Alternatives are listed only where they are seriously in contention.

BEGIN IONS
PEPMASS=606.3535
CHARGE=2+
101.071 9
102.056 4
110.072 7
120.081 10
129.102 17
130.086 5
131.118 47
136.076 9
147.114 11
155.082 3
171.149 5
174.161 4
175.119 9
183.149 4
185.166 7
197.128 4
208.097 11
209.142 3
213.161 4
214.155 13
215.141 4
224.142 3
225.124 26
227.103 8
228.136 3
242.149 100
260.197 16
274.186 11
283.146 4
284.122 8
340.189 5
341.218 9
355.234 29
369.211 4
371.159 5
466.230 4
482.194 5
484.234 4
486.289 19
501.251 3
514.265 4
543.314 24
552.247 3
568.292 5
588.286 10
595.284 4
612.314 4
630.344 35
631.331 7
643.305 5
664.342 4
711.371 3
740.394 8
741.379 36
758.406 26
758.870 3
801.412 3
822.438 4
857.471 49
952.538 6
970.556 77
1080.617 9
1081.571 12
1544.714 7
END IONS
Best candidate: IQLVQSGPELK, 0.99
Molecular formula: C54H94N14O17
Calculated mass: 1210.6921 Da
Error: +0.3 ppm
Matched intensity: 71%
Cleavages seen: 8 of 10
Cleavage: one end was not made by the enzyme
Residues whose order the peaks leave open: I1-Q2, P8-E9
What each peak is:
y1: 147.114
y2: 260.197
y4: 486.289
y5: 543.314
y6: 630.344
y7: 758.406
y8: 857.471
y9: 970.556
b2: 242.149
b3: 355.234
y1-H2O: 129.102
y1-NH3: 130.086
y7-H2O: 740.394
y7-NH3: 741.379
y9-H2O: 952.538
y10-H2O: 1080.617
b2-H2O: 224.142
b2-NH3: 225.124
a2: 214.155
int(GP): 155.082
int(LV-CO): 185.166
int(LV): 213.161
int(PE): 227.103
int(VQ): 228.136
int(GPE): 284.122
int(PEL): 340.189
int(QLV): 341.218
int(SGPE): 371.159
imm(Q): 101.071
imm(E): 102.056

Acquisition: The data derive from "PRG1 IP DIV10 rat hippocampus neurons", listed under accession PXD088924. The sample was prepared from Rattus norvegicus. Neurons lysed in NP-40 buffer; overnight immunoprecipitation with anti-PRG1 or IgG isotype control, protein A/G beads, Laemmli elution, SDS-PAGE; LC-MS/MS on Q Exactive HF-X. Recorded for this sample: material: primary hippocampal neurons, immunoprecipitate; time: 10 days in vitro. The proteins underwent trypsin digestion. Analysis was carried out on Q Exactive HF-X. Peaks come from MaxQuant's processed lists, in which most multiply charged fragments are given as 1+.